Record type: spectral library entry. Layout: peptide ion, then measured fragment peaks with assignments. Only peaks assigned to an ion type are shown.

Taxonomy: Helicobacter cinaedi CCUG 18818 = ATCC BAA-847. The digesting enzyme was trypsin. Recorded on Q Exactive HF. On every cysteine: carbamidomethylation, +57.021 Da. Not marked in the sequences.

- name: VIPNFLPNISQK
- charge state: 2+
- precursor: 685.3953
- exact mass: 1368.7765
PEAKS
(120.0809,469) <imm. F>
(129.1025,428) <y1-H2O>
(147.1124,278) <y1>
(185.1648,999) <a2>
(213.1596,222) <b2>
(258.1451,190) <y2-NH3>
(362.2018,687) <y3>
(475.2894,167) <y4>
(579.3182,361) <y10++>
(589.3290,149) <y5>
(669.3580,231) <y6-NH3>
(799.4677,843) <y7>
(946.5320,873) <y8>
(1060.5765,753) <y9>
(1157.6250,453) <y10>
$$$$
Estimated confidence: 99%